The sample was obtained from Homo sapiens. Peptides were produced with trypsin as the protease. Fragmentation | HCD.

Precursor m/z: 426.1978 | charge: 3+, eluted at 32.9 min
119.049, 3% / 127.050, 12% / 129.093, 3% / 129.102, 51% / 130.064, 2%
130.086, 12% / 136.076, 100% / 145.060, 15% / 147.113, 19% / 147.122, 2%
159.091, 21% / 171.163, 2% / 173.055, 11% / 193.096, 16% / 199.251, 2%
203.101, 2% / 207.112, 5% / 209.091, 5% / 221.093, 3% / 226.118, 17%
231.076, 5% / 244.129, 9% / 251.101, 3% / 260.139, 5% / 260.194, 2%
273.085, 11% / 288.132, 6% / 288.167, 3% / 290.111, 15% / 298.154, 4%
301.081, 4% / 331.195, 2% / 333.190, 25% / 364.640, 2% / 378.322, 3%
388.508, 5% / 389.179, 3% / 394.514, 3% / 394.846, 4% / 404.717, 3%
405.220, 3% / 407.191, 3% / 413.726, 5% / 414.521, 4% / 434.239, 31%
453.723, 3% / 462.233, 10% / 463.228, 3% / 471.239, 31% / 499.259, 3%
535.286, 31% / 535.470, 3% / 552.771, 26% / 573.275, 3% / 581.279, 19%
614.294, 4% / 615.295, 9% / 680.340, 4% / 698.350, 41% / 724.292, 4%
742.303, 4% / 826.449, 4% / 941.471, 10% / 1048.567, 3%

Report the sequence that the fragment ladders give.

Precursor neutral mass is 1275.572 Da (m/z 426.1978, charge state 3+).

Series: y; read from: C-terminus; start: water plus a proton (19.018):
y1 147.113: +128.095 = K
y2 333.190: +186.077 = W
y3 434.239: +101.049 = T
y4 535.286: +101.047 = T
y5 698.350: +163.064 = Y
y6 826.449: +128.099 = K
y7 941.471: +115.022 = D
Subtracting the last y ion from MH+: 335.11 = an unresolved gap

b series, read from the N-terminus, beginning at a proton (1.007):
b2 173.055: +172.048 = a gap (could be D + G, in either order)
b ion 742.303: +569.248 = an unresolved gap

The complement of y 941.471 lies 163.06 from b 173.055: Y

These steps get as far as (172.048 Da)YDKYTTWK, leaving the gaps open.

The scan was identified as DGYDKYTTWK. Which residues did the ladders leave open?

DG weighs 172.048, for the gap of 172.048.
Whole peptide: calculated 1275.577 Da, measured 1275.572.

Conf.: near certain
Marked peaks: y1-H2O 129.102 | y1-NH3 130.086 | immonium Y 136.076 | a2 145.060 | y1 147.113 | immonium W 159.091 | b2 173.055 | int GY-CO 193.096 | int TT 203.101 | int GY 221.093 | int DK 244.129 | int TW-CO 260.139 | int TW 288.132 | y2 333.190 | int TTW 389.179 | y6-H2O^2 404.717 | int YDK 407.191 | y6^2 413.726 | y3 434.239 | y7-H2O^2 462.233 | y7^2 471.239 | y4 535.286 | y8^2 552.771 | y9^2 581.279 | y5-H2O 680.340 | y5 698.350 | b6-H2O 724.292 | b6 742.303 | y6 826.449 | y7 941.471